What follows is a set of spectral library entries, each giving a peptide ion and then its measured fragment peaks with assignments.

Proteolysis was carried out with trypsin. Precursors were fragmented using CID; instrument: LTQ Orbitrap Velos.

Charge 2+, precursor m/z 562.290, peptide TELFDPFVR
#1 203.102 ... 221 a2
#2 231.097 ... 574 b2
#3 233.164 ... 64 int LF-CO
#4 261.159 ... 98 int LF
#5 300.154 ... 110
#6 322.187 ... 79
#7 334.138 ... 121
#8 344.180 ... 370 b3
#9 374.243 ... 128
#10 376.185 ... 59 int LFD
#11 401.216 ... 56
#12 413.242 ... 44
#13 418.244 ... 48
#14 429.211 ... 116
#15 445.280 ... 68
#16 446.239 ... 93
#17 447.210 ... 143
#18 447.258 ... 132
#19 447.748 ... 82
#20 448.222 ... 87
#21 463.254 ... 78 a4
#22 489.270 ... 88
#23 491.248 ... 216 b4
#24 514.301 ... 155
#25 518.307 ... 461 y4
#26 532.312 ... 374
#27 542.296 ... 466
#28 544.279 ... 68
#29 606.275 ... 263 b5
#30 633.333 ... 501 y5
#31 679.339 ... 169
#32 685.422 ... 74
#33 723.385 ... 42
#34 729.347 ... 66
#35 765.905 ... 45
#36 780.401 ... 789 y6
#37 792.420 ... 42
#38 794.414 ... 98
#39 893.484 ... 1000 y7
#40 949.464 ... 46 b8
Probability: 0.99

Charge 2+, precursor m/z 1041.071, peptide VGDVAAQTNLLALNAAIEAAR
#1 446.235 ... 291 y4
#2 559.317 ... 194 y5
#3 612.383 ... 177
#4 630.357 ... 252 y6
#5 641.324 ... 106 b7
#6 701.391 ... 247 y7
#7 787.433 ... 234
#8 805.444 ... 192
#9 815.434 ... 968 y8
#10 891.410 ... 112
#11 920.471 ... 238
#12 928.517 ... 612 y9
#13 952.475 ... 116 b10-NH3
#14 969.499 ... 281 b10
#15 999.557 ... 1000 y10
#16 1021.504 ... 127
#17 1023.548 ... 114
#18 1024.061 ... 188
#19 1065.560 ... 188 b11-NH3
#20 1082.582 ... 281 b11
#21 1112.643 ... 611 y11
#22 1136.594 ... 117 b12-NH3
#23 1153.617 ... 282 b12
#24 1158.552 ... 171
#25 1159.554 ... 239
#26 1225.731 ... 121 y12
#27 1249.694 ... 116
#28 1266.702 ... 297 b13
#29 1273.584 ... 278
#30 1274.577 ... 337
#31 1339.769 ... 251 y13
#32 1356.682 ... 145
#33 1373.646 ... 118
#34 1440.817 ... 322 y14
#35 1471.724 ... 170
#36 1473.680 ... 148
#37 1474.693 ... 186
#38 1568.865 ... 144 y15
#39 1635.912 ... 146 b17
#40 1640.917 ... 132
Probability: 0.99

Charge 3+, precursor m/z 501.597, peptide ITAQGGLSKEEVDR
#1 175.118 ... 17 y1
#2 187.143 ... 59 a2
#3 197.128 ... 15 b2-H2O
#4 215.138 ... 99 b2
#5 248.160 ... 10
#6 268.165 ... 25 b3-H2O
#7 355.233 ... 10
#8 388.201 ... 12 y6 2+
#9 389.213 ... 25 y3
#10 414.233 ... 21 b4
#11 422.728 ... 52
#12 428.746 ... 13 b9 2+
#13 430.219 ... 30 y12 3+
#14 431.716 ... 16 y7 2+
#15 463.902 ... 11 y13 3+
#16 489.922 ... 13
#17 490.266 ... 152
#18 516.769 ... 20 y9 2+
#19 518.257 ... 17 y4
#20 545.279 ... 117 y10 2+
#21 557.789 ... 25 b11 2+
#22 600.796 ... 19 y11-NH3 2+
#23 609.308 ... 102 y11 2+
#24 627.306 ... 11
#25 635.819 ... 13 y12-H2O 2+
#26 644.826 ... 1000 y12 2+
#27 645.048 ... 11
#28 647.292 ... 24 y5
#29 686.343 ... 22 y13-H2O 2+
#30 695.350 ... 318 y13 2+
#31 700.342 ... 185
#32 755.425 ... 17
Probability: 0.99

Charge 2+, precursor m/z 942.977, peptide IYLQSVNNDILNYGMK
#1 335.174 ... 171 y3
#2 445.243 ... 139
#3 498.236 ... 244 y4
#4 518.298 ... 110 b4
#5 558.329 ... 128
#6 612.279 ... 519 y5
#7 614.356 ... 136
#8 615.351 ... 102
#9 686.387 ... 114 b6-H2O
#10 704.395 ... 207 b6
#11 725.362 ... 476 y6
#12 748.362 ... 185 y13 2+
#13 763.395 ... 626
#14 766.479 ... 121
#15 795.900 ... 91 y14-H2O 2+
#16 796.393 ... 154 y14-NH3 2+
#17 804.904 ... 509 y14 2+
#18 818.437 ... 92 b7
#19 819.935 ... 147
#20 833.406 ... 87
#21 838.448 ... 159 y7
#22 871.458 ... 94
#23 882.953 ... 232
#24 925.464 ... 140
#25 953.477 ... 139 y8
#26 1010.493 ... 107
#27 1047.505 ... 103 b9
#28 1067.517 ... 218 y9
#29 1143.554 ... 92
#30 1160.590 ... 151 b10
#31 1181.560 ... 1000 y10
#32 1256.645 ... 92 b11-NH3
#33 1273.679 ... 124 b11
#34 1280.630 ... 193 y11
#35 1367.656 ... 503 y12
#36 1387.707 ... 93 b12
#37 1445.711 ... 112
#38 1495.718 ... 95 y13
#39 1533.757 ... 107 b13-NH3
#40 1550.781 ... 181 b13
Probability: 0.99

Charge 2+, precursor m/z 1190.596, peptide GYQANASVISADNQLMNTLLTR
#1 389.250 ... 85 y3
#2 502.335 ... 96 y4
#3 588.235 ... 56 b6-NH3
#4 603.382 ... 108 y5
#5 605.267 ... 80 b6
#6 717.424 ... 304 y6
#7 756.327 ... 131
#8 773.354 ... 199 b8-H2O
#9 791.365 ... 146 b8
#10 848.462 ... 258 y7
#11 869.413 ... 76
#12 886.438 ... 209 b9-H2O
#13 887.429 ... 237 b9-NH3
#14 904.449 ... 302 b9
#15 961.547 ... 207 y8
#16 973.475 ... 55 b10-H2O
#17 991.483 ... 84 b10
#18 1044.509 ... 70 b11-H2O
#19 1062.517 ... 106 b11
#20 1080.562 ... 67 y20 2+
#21 1089.610 ... 67 y9
#22 1172.586 ... 85
#23 1173.085 ... 208
#24 1203.649 ... 166 y10
#25 1318.677 ... 337 y11
#26 1389.709 ... 244 y12
#27 1419.639 ... 72 b14
#28 1458.736 ... 74 y13-H2O
#29 1459.727 ... 89 y13-NH3
#30 1476.741 ... 1000 y13
#31 1515.707 ... 51 b15-NH3
#32 1532.727 ... 118 b15
#33 1572.807 ... 56 y14-NH3
#34 1589.826 ... 596 y14
#35 1663.765 ... 98 b16
#36 1688.890 ... 109 y15
#37 1775.930 ... 161 y16
#38 1777.906 ... 65
#39 1974.935 ... 49 b19-NH3
#40 1991.931 ... 65 b19
Probability: 0.99